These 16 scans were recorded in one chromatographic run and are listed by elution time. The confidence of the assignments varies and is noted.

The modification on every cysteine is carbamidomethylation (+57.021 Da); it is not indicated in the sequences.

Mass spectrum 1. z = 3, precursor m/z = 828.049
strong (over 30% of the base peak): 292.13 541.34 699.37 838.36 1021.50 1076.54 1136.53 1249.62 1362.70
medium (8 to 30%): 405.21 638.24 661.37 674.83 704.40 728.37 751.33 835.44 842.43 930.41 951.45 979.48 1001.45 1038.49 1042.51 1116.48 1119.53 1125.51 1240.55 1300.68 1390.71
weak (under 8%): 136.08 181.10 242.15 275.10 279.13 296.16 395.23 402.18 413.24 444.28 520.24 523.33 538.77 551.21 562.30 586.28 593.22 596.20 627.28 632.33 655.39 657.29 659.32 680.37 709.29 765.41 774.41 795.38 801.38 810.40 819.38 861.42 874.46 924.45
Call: LQCILHYNEADSSLSISCEDK
How sure: 99%
Runners-up: none
Modified residues: only the fixed ones | Formula: C103H164N28O39S2 | Theoretical neutral mass: 2481.1152 Da | Share of listed intensity explained: 21% | Neutral mass: 2481.125 Da
Assigned peaks: 551.21: y4, 638.24: y5, 751.33: y6, 838.36: y7, 951.45: y8, 1038.49: y9, 1125.51: y10, 1240.55: y11, 242.15: b2, 402.18: b3, 765.41: b6, 1042.51: b8, 586.28: b9^2+, 136.08: immonium Y
Likely co-fragmented peptide: YQIIDGEMYPPTVK, charge 2, m/z 827.42; its peaks: 292.13: b2, 405.21: b3, 444.28: y4, 541.34: y5, 704.40: y6, 835.44: y7, 1021.50: y9, 1136.53: y10, 1249.62: y11, 1362.70: y12

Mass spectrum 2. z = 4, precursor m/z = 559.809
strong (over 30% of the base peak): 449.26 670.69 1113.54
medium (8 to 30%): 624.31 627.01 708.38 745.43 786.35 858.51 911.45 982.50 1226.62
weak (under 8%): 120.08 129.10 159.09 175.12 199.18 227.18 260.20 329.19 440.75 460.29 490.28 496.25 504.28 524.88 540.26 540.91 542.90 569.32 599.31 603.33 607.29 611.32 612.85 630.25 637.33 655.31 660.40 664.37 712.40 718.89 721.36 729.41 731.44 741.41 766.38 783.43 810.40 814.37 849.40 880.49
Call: IIMATNRPDVLDPALMRPGR
How sure: 99%
Runners-up: none
Modified residues: none | Formula: C96H166N30O27S2 | Theoretical neutral mass: 2235.1980 Da | Share of listed intensity explained: 44% | Neutral mass: 2235.207 Da
Assigned peaks: 175.12: y1, 329.19: y3, 603.33: y16^3+, 627.01: y17^3+, 670.69: y18^3+, 708.38: y19^3+, 227.18: b2, 449.26: b8^2+, 612.85: b11^2+, 718.89: b13^2+, 599.31: y5-NH3, 712.40: y6-NH3, 783.43: b7-NH3, 440.75: b8-NH3^2+, 199.18: a2, 569.32: internal PALMR

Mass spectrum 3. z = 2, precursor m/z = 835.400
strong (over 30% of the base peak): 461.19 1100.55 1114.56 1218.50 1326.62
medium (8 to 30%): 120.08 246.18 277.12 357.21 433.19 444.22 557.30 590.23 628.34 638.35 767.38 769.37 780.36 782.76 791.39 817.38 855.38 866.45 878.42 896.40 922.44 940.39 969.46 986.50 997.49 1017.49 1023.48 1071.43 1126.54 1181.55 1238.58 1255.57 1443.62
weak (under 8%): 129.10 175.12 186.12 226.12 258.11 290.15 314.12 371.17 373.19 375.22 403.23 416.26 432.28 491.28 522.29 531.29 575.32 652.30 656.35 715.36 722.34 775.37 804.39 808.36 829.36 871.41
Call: IIPQFMCQGGDFTR
How sure: 90%
Runners-up: none
Modified residues: only the fixed ones | Formula: C73H112N20O21S2 | Theoretical neutral mass: 1668.7752 Da | Share of listed intensity explained: 15% | Neutral mass: 1668.785 Da
Assigned peaks: 175.12: y1, 652.30: y6, 780.36: y7, 940.39: y8, 1071.43: y9, 1218.50: y10, 1443.62: y12, 120.08: immonium F

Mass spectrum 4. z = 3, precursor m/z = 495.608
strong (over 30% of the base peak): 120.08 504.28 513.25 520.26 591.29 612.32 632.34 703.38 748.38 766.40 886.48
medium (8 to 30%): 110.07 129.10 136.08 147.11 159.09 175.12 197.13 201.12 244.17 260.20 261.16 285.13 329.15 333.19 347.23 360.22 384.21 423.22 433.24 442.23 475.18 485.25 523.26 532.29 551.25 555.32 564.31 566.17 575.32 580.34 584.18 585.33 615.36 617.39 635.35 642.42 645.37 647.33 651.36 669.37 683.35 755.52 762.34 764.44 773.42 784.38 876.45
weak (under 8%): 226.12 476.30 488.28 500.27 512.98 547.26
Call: AAADLLNLAGAAAQSK
How sure: 99%
Runners-up: none
Modified residues: none | Formula: C63H109N19O22 | Theoretical neutral mass: 1483.7995 Da | Share of listed intensity explained: 22% | Neutral mass: 1483.802 Da
Assigned peaks: 147.11: y1, 433.24: y4, 504.28: y5, 575.32: y6, 632.34: y7, 703.38: y8, 329.15: b4, 442.23: b5, 555.32: b6, 669.37: b7, 129.10: y1-H2O, 651.36: b7-H2O, 764.44: b8-H2O

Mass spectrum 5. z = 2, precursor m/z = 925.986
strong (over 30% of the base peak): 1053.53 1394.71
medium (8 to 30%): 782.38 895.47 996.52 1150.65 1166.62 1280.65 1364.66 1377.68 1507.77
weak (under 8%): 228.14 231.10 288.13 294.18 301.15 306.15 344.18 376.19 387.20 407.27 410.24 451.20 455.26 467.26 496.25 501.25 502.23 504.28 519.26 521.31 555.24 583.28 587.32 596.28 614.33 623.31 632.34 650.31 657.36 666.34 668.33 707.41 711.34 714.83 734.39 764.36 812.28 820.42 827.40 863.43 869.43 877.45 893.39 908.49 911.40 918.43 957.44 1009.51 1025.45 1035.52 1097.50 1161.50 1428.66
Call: TELINNLGTIAQSGTYR
How sure: 99%
Runners-up: none
Modified residues: none | Formula: C79H131N23O28 | Theoretical neutral mass: 1849.9534 Da | Share of listed intensity explained: 67% | Neutral mass: 1849.957 Da
Assigned peaks: 496.25: y4, 583.28: y5, 711.34: y6, 782.38: y7, 895.47: y8, 996.52: y9, 1053.53: y10, 1166.62: y11, 1280.65: y12, 1394.71: y13, 231.10: b2, 344.18: b3, 877.45: y8-H2O, 1035.52: y10-H2O, 1377.68: y13-NH3, 668.33: b6-NH3, 228.14: internal IN, 455.26: internal LINN

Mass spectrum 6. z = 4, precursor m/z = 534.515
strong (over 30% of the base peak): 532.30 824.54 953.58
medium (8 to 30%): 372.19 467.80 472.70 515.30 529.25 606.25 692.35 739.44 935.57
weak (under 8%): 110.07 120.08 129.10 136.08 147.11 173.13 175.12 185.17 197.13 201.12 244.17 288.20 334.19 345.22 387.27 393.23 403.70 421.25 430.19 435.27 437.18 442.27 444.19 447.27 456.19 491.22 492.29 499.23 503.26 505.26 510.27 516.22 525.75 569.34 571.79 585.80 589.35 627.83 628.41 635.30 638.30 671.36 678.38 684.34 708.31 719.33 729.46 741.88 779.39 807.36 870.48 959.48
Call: HYFSNTHGLIFVIDSNDR
How sure: 90%
Runners-up: none
Modified residues: none | Formula: C96H139N27O29 | Theoretical neutral mass: 2134.0232 Da | Share of listed intensity explained: 15% | Neutral mass: 2134.031 Da
Assigned peaks: 175.12: y1, 491.22: y4, 606.25: y5, 719.33: y6, 444.19: b7^2+, 472.70: b8^2+, 529.25: b9^2+, 585.80: b10^2+, 430.19: b3-H2O, 110.07: immonium H, 120.08: immonium F, 136.08: immonium Y

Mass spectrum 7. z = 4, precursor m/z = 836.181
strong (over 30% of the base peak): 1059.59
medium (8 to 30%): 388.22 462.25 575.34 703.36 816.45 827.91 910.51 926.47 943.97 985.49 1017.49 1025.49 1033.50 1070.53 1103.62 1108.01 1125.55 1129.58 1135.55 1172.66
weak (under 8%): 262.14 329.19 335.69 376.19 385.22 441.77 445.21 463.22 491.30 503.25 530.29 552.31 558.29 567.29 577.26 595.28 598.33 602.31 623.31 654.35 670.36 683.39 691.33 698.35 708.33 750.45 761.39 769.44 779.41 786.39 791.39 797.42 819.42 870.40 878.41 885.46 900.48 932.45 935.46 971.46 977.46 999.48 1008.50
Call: IVHDKFGIVEGLM(ox)TTVHAM(ox)TANQLTVDGPSK
How sure: 90%
Runners-up: none
Modified residues: oxidation on M13 and oxidation on M19 | Formula: C145H237N39O47S2 | Theoretical neutral mass: 3340.6795 Da | Share of listed intensity explained: 25% | Neutral mass: 3340.695 Da
Assigned peaks: 388.22: y4, 503.25: y5, 602.31: y6, 703.36: y7, 816.45: y8, 1129.58: y11, 943.97: y18^2+, 1017.49: y19^2+, 797.42: b7, 910.51: b8, 598.33: b11^2+, 985.49: b27^3+, 935.46: y18-NH3^2+, 1008.50: y19-H2O^2+, 769.44: a7

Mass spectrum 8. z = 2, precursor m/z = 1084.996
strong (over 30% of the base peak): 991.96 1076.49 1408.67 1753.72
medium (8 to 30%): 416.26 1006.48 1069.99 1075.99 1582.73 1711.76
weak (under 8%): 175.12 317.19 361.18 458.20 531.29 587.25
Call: ADRDESSPYAAMMAAADVAAR
How sure: 90%
Runners-up: none
Modified residues: none | Formula: C88H141N27O33S2 | Theoretical neutral mass: 2167.9627 Da | Share of listed intensity explained: 96% | Neutral mass: 2167.977 Da
Assigned peaks: 175.12: y1, 317.19: y3, 416.26: y4, 531.29: y5, 1006.48: y10, 1408.67: y14, 1582.73: y16, 1711.76: y17, 991.96: y19^2+, 458.20: b4, 587.25: b5, 1753.72: b17, 1075.99: precursor-H2O^2+, 1076.49: precursor-NH3^2+

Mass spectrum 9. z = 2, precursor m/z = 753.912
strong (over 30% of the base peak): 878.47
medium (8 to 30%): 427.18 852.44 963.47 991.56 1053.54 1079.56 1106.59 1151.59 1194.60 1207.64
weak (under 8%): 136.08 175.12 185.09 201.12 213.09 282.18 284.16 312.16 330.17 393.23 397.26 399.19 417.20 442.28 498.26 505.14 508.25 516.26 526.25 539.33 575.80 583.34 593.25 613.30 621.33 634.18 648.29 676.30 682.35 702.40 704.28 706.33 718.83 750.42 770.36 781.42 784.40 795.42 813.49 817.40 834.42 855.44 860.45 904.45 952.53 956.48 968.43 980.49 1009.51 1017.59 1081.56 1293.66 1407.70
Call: VSLTDIPVSFATTR
How sure: 99%
Runners-up: none
Modified residues: none | Formula: C67H111N17O22 | Theoretical neutral mass: 1505.8090 Da | Share of listed intensity explained: 42% | Neutral mass: 1505.809 Da
Assigned peaks: 175.12: y1, 682.35: y6, 781.42: y7, 878.47: y8, 991.56: y9, 1106.59: y10, 1207.64: y11, 516.26: b5, 282.18: b3-H2O, 498.26: b5-H2O, 201.12: internal SL, 284.16: internal PVS, 312.16: internal LTD-H2O, 330.17: internal LTD, 417.20: internal SLTD

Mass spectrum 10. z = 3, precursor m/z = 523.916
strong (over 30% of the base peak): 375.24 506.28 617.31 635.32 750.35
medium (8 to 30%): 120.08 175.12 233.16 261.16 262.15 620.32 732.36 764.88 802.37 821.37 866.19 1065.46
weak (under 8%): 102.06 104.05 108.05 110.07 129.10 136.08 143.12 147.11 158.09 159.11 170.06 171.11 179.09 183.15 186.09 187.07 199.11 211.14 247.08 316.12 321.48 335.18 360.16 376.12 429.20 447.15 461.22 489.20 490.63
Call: LFIMDEADEMLSR
How sure: 99%
Runners-up: none
Modified residues: none | Formula: C67H108N16O23S2 | Theoretical neutral mass: 1568.7215 Da | Share of listed intensity explained: 83% | Neutral mass: 1568.726 Da
Assigned peaks: 175.12: y1, 262.15: y2, 375.24: y3, 506.28: y4, 635.32: y5, 750.35: y6, 1065.46: y9, 261.16: b2, 620.32: b5, 158.09: y1-NH3, 617.31: y5-H2O, 802.37: b7-H2O, 233.16: a2, 187.07: internal AD, 247.08: internal MD, 316.12: internal DEA, 360.16: internal IMD, 376.12: internal MDE, 447.15: internal MDEA, 489.20: internal IMDE, 102.06: immonium E, 104.05: immonium M, 120.08: immonium F

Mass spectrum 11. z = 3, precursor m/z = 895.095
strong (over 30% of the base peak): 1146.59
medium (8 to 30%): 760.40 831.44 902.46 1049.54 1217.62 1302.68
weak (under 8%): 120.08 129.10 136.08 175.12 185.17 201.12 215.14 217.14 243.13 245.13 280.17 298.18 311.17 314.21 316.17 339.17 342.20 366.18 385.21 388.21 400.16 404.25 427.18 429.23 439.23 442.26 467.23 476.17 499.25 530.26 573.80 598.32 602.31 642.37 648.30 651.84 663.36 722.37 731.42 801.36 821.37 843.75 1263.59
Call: TVLWNGPMGMSEYAPFAAGTQEVAR
How sure: 90%
Runners-up: none
Modified residues: none | Formula: C119H179N31O36S2 | Theoretical neutral mass: 2682.2570 Da | Share of listed intensity explained: 70% | Neutral mass: 2682.263 Da
Assigned peaks: 175.12: y1, 760.40: y7, 831.44: y8, 902.46: y9, 1049.54: y10, 1146.59: y11, 573.80: y11^2+, 1217.62: y12, 201.12: b2, 314.21: b3, 217.14: internal PF-CO, 245.13: internal PF, 316.17: internal APF, 120.08: immonium F, 136.08: immonium Y

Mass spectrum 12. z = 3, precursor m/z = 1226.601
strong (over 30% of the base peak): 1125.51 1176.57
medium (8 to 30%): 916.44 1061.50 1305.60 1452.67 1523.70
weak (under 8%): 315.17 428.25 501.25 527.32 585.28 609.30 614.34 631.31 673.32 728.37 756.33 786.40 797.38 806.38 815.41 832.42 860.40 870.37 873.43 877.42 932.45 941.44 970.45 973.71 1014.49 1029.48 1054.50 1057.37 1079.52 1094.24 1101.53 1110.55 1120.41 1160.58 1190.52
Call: NSLLVSPMPTASTSQILGNNEAFEPYTSNIYYR
How sure: 90%
Runners-up: none
Modified residues: none | Formula: C163H249N41O54S | Theoretical neutral mass: 3676.7719 Da | Share of listed intensity explained: 67% | Neutral mass: 3676.781 Da
Assigned peaks: 501.25: y3, 728.37: y5, 815.41: y6, 916.44: y7, 1079.52: y8, 1176.57: y9, 1305.60: y10, 1452.67: y11, 1523.70: y12, 315.17: b3, 428.25: b4, 527.32: b5, 614.34: b6, 797.38: y6-H2O, 1061.50: y8-H2O

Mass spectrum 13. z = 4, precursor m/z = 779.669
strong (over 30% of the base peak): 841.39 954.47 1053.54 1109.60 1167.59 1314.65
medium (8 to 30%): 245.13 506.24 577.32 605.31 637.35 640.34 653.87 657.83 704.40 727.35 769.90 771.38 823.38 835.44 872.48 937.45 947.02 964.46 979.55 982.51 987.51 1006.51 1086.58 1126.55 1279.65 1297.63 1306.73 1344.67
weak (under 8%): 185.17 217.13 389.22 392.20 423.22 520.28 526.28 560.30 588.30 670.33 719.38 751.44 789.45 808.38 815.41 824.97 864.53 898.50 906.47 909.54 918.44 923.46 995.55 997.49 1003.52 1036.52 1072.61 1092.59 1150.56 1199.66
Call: GKPIFTFYDGPPFATGLPHYGHILAGTIK
How sure: 90%
Runners-up: none
Modified residues: none | Formula: C151H219N35O37 | Theoretical neutral mass: 3114.6331 Da | Share of listed intensity explained: 13% | Neutral mass: 3114.647 Da
Assigned peaks: 909.54: y9, 1072.61: y10, 1306.73: y12, 653.87: y12^2+, 789.45: y15^2+, 824.97: y16^2+, 898.50: y17^2+, 947.02: y18^2+, 995.55: y19^2+, 1126.55: b10, 769.90: b14^2+
Likely co-fragmented peptide: VELVNDGPVTILVDSTQAQLPK, charge 3, m/z 779.43; its peaks: 872.48: y8, 987.51: y9, 1086.58: y10, 1199.66: y11

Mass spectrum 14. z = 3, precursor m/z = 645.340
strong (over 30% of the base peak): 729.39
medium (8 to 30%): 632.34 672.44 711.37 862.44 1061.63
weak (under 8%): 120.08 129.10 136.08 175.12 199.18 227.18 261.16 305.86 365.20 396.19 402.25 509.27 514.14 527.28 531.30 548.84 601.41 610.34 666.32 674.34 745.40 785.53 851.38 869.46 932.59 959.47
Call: EGINIFLDGFVPTENLR
How sure: 99%
Runners-up: none
Modified residues: none | Formula: C88H136N22O27 | Theoretical neutral mass: 1932.9945 Da | Share of listed intensity explained: 67% | Neutral mass: 1932.998 Da
Assigned peaks: 175.12: y1, 402.25: y3, 531.30: y4, 632.34: y5, 729.39: y6, 365.20: y6^2+, 527.28: b5, 674.34: b6, 959.47: b9, 711.37: y6-H2O, 396.19: b4-H2O, 509.27: b5-H2O, 261.16: internal IF, 120.08: immonium F

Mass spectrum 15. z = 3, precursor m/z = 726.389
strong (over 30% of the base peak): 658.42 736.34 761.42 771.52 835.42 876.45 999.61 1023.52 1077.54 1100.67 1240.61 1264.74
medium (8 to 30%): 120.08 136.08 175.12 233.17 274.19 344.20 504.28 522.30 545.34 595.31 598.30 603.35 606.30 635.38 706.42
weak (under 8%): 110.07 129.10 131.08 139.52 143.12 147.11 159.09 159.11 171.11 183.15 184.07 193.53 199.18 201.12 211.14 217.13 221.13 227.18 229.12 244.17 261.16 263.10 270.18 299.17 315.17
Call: GIVSQVIGLATDFDGTVTEVR
How sure: 90%
Runners-up: none
Modified residues: none | Formula: C95H157N25O33 | Theoretical neutral mass: 2176.1376 Da | Share of listed intensity explained: 25% | Neutral mass: 2176.145 Da
Assigned peaks: 175.12: y1, 274.19: y2, 504.28: y4, 603.35: y5, 761.42: y7, 876.45: y8, 1023.52: y9, 171.11: b2, 270.18: b3, 143.12: a2, 315.17: internal VSQ, 120.08: immonium F

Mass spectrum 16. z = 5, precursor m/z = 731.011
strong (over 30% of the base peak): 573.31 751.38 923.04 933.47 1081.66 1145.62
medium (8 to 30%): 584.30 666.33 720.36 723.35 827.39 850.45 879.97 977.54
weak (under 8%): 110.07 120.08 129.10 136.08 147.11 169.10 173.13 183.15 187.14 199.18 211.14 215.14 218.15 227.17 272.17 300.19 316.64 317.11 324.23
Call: LIHSENGVTISNDGATVVSLLNVVHPAAALLVDIAK
How sure: 60%
Runners-up: none
Neutral mass: 3650.019 Da
Assigned peaks: 147.11: y1, 218.15: y2, 1081.66: y11, 227.17: b2, 751.38: b7, 850.45: b8, 129.10: y1-H2O, 933.47: b9-H2O, 199.18: a2, 169.10: internal PA, 187.14: internal TI-CO, 215.14: internal TI, 300.19: internal TVV, 317.11: internal SND, 110.07: immonium H

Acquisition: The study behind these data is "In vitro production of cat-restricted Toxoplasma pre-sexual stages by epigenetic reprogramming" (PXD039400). The study covers Homo sapiens and Toxoplasma gondii RH. Infected human fibroblasts were lysed in cell lysis buffer. Proteins were stacked on a NuPAGE gel and digested in-gel with trypsin. NanoLC-MS/MS used a 200 cm µPAC column, a 360-min gradient and a Q Exactive HF. Sample details: strain: RH AP2XII-1 mAID / AP2XI-2 mAID; material: infected human foreskin fibroblast cells; genotype: AP2XII-1 and AP2XI-2 conditional double knockdown (auxin-inducible degron); treatment: indole-3-acetic acid (AP2 depletion); time: 48 h; medium: DMEM with 10% fetal bovine serum. The digest was prepared with trypsin. Spectrometer: Q Exactive HF.